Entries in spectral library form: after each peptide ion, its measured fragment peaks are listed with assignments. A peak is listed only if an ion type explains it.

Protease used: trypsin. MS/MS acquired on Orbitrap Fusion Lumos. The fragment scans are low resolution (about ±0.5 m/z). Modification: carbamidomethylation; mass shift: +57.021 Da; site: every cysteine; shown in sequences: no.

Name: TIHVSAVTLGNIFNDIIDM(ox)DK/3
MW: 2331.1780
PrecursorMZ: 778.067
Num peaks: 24
120.2 999 Imm-F
129.1 374 y1-H2O
187.1 917 a2
197.1 328 b2-H2O
215.2 566 b2
352.3 473 b3
409.2 505 y3
451.2 340 b4
490.3 466 b10²⁺ or y8²⁺
524.2 798 y4
525.3 319 y4 M+1
538.3 432 b5
609.3 494 b6
637.3 807 y5
708.4 603 b7
734.6 372 b14²⁺
750.4 438 y6
809.5 455 b8
865.3 406 y7
979.4 917 y8
980.5 531 y8 M+1
1093.5 521 b20²⁺ or b11
1126.5 620 y9
1127.4 435 y9 M+1
Match confidence: 99%